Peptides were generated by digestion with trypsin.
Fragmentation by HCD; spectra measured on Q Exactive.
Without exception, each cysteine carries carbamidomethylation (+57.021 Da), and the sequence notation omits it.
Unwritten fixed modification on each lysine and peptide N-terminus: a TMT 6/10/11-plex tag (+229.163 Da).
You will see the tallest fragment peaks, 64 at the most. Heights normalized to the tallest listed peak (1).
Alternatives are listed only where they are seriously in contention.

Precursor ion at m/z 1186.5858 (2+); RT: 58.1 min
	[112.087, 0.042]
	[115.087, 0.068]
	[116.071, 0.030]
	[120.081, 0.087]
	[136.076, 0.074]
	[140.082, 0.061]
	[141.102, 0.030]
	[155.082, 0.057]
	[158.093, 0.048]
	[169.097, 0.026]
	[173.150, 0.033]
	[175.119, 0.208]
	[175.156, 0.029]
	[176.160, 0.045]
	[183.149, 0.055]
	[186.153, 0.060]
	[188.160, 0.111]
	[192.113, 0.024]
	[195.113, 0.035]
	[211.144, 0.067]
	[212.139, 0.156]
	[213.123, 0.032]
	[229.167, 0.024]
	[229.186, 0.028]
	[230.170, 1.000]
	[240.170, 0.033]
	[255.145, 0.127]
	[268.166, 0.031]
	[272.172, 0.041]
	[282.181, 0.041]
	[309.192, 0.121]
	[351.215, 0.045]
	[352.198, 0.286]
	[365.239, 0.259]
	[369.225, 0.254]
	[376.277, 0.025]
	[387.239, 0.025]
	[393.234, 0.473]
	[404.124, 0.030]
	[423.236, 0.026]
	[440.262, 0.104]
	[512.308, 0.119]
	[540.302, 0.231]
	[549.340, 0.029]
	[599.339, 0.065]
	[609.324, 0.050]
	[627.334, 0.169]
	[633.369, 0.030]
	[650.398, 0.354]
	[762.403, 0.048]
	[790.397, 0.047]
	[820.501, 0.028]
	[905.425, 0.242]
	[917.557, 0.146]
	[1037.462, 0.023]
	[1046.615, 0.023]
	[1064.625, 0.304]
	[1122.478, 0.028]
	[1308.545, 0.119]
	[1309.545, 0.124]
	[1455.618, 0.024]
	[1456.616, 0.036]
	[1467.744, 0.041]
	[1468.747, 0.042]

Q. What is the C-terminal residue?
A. Arginine [R].

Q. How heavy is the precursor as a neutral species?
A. The calculation (m/z − 1.00728) × 2 returns 2371.157 Da.

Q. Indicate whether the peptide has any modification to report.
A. No.

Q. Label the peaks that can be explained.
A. 230.170: intact tag, 393.234: b1, 650.398: y6, 1064.625: y10, 352.198: y3-17, 365.239: a1, 369.225: y3, 905.425: b5, 540.302: b2, 175.119: y1, 627.334: b3, 917.557: y9, 255.145: y2-17, 1309.545: b9 iso1, 1308.545: b9, 512.308: a2, 440.262: y4, 120.081: Imm-F, 136.076: Imm-Y, 211.144: IP internal, 599.339: a3, 155.082: PG internal, 183.149: IP-28 internal, 609.324: b3-18, 762.403: a4, 158.093: y1-17, 790.397: b4, 351.215: y3-18, 1468.747: y14 iso1, 112.087: Imm-R-17, 272.172: y2, 282.181: PLA internal, 1467.744: y14, 1456.616: b10 iso1, 195.113: PP internal, 268.166: PGI internal, 633.369: y6-17, 404.124: DCGA internal, 141.102: AP-28 internal, 549.340: PGIPLA internal, 820.501: y8, 1122.478: b7, 169.097: AP internal, 423.236: y4-17, 1455.618: b10

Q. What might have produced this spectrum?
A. YFSYDCGADFPGIPLAPPR
Est. probability: 0.99